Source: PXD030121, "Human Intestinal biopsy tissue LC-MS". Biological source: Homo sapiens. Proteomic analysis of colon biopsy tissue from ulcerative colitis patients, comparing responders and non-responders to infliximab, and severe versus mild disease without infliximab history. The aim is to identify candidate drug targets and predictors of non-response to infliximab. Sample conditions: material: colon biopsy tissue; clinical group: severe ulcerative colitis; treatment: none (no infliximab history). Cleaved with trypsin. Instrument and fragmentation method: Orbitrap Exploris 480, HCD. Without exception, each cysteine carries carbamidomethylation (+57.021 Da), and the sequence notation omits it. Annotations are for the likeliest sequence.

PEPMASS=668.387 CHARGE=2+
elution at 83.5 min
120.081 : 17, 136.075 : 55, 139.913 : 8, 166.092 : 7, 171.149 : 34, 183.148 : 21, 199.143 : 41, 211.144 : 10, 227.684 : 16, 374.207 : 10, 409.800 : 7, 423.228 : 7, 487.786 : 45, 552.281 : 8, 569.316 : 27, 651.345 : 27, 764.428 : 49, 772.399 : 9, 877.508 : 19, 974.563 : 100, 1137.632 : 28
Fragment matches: 552.281 y(4) | 651.345 y(5) | 764.428 y(6) | 877.508 y(7) | 974.563 y(8) | 487.786 y(8)^2+ | 1137.632 y(9) | 569.316 y(9)^2+ | 199.143 b(2) | 374.207 y(6)-NH3^2+ | 171.149 a(2) | 183.148 int. PI-CO | 211.144 int. PI | 120.081 immonium F | 136.075 immonium Y
Peptide matches:
1) VVYPILVEFTR (99%)
PTMs: none | Intensity explained: 90% | Cleavages seen: 6 of 10 | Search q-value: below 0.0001 | Source protein: Hypoxia up-regulated protein 1 (HYOU1, Q9Y4L1) | Organism: Homo sapiens | Cleavage: one end was not made by the enzyme | Residues whose order the peaks leave open: E8-R11